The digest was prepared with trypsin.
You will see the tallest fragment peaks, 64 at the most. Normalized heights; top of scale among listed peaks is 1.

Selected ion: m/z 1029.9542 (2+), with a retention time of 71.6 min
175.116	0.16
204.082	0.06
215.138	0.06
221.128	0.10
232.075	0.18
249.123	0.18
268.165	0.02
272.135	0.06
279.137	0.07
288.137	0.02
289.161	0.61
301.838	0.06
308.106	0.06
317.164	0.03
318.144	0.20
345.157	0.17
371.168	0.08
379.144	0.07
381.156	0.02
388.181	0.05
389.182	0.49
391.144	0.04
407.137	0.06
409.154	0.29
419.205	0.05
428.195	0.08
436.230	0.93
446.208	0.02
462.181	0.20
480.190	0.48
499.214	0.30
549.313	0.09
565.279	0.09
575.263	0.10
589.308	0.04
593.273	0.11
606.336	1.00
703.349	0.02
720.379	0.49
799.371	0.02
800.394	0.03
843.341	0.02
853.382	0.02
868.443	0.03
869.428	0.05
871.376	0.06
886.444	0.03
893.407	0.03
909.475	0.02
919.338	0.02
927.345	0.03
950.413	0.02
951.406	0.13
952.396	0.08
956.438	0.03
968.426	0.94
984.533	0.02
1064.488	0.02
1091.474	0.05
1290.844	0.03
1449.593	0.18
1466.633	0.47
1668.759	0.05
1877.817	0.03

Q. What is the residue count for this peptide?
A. Residue count: 18.

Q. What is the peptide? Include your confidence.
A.
* TFC[Carbamidomethyl]AIPSEGQPC[Trioxidation]NGLFNR - 90%

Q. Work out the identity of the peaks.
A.
204.082	internal C[Carbamidomethyl]A-CO
221.128	a2+
232.075	internal C[Carbamidomethyl]A
249.123	b2+
272.135	y2-NH3+
289.161	y2+
308.106	internal FC[Carbamidomethyl]
345.157	internal C[Carbamidomethyl]AI
379.144	internal FC[Carbamidomethyl]A
381.156	a3+
391.144	b3-H2O+
409.154	b3+
419.205	y3-NH3+
436.230	y3+
462.181	b4-H2O+
480.190	b4+
499.214	internal PSEGQ
549.313	y4+
565.279	a5+
575.263	b5-H2O+
589.308	y5-NH3+
593.273	b5+
606.336	y5+
703.349	y6-NH3+
720.379	y6+
871.376	y7+
951.406	y8-NH3+
968.426	y8+
1091.474	b10+
1449.593	y13-NH3+
1466.633	y13+